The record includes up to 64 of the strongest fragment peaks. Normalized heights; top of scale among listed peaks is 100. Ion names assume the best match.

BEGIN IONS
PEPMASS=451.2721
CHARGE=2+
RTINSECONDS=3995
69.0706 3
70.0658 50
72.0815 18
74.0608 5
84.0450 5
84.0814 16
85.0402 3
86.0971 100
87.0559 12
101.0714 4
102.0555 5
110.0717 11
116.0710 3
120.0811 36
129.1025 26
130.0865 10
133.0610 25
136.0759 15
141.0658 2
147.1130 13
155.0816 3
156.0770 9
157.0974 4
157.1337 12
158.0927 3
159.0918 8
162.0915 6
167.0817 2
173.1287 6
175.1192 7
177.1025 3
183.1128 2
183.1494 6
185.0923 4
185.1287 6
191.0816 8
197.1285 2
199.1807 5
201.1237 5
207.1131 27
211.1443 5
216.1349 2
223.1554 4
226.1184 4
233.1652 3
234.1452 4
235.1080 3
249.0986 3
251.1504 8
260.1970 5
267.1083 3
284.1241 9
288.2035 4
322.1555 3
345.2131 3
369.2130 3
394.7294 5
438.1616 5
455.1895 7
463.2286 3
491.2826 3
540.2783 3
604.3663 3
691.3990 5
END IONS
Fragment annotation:
- 86.0971: imm(L/I)
- 70.0658: imm(P)
- 129.1025: y1-18
- 84.0814: imm(K-17)
- 147.1130: y1
- 130.0865: y1-17
- 183.1494: a2
- 691.3990: y7
- 394.7294: y8^2
- 211.1443: b2
- 234.1452: y2
- 491.2826: y5
- 604.3663: y6
- 216.1349: y2-18
Likeliest peptide: LPSLSGLSK
Chance of being right: 99%
Molecular formula: C40H72N10O13
Calculated monoisotopic mass: 900.5280 Da
Explained intensity: 42%
Bond coverage: 6 of 8
Taxon: Staphylococcus aureus

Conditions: This one is from Staphylococcus aureus. Sample details: strain: SA191REV (sequence type 239); material: cells; medium: LB. Peptides were produced with trypsin as the protease. Acquisition was done on Q Exactive HF.